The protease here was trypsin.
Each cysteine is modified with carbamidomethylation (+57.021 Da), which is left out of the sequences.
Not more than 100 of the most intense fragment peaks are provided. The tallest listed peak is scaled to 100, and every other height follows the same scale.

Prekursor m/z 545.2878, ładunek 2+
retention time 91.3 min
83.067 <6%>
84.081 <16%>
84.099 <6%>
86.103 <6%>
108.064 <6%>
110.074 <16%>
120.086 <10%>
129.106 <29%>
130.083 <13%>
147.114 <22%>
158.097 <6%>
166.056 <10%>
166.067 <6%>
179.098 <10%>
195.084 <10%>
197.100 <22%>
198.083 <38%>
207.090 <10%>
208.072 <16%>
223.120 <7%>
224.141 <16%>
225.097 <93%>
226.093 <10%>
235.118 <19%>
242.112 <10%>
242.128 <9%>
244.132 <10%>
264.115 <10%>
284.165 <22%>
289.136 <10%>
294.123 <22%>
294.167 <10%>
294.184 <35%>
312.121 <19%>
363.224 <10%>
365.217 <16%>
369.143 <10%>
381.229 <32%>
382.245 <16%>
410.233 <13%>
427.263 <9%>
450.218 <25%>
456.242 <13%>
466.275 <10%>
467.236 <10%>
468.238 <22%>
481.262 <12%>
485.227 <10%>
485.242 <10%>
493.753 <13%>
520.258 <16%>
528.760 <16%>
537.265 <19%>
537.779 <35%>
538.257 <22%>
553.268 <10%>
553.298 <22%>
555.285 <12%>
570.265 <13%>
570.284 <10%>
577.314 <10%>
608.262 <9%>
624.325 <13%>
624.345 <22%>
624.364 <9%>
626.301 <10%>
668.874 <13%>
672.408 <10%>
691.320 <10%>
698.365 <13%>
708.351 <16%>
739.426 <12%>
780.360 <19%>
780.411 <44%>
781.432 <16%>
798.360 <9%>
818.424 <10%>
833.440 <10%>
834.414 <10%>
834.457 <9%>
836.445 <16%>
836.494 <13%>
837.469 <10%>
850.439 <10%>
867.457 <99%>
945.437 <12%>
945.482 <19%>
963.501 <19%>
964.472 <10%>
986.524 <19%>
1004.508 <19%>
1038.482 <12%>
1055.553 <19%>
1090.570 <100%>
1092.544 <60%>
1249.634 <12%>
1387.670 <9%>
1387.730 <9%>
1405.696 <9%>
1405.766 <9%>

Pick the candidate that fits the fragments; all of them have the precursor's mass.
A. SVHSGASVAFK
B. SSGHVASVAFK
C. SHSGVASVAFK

The peptide is SHSGVASVAFK (C).

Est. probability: 99%
Fragment ions: 84.081 K-NH3 immonium, 110.074 H immonium, 130.083 y1-NH3, 147.114 y1, 197.100 a2, 207.090 b2-H2O, 225.097 b2, 294.123 b3-H2O, 294.184 y2, 312.121 b3, 365.217 y3, 369.143 b4, 450.218 b5-H2O, 468.238 b5, 608.262 b7-H2O, 626.301 b7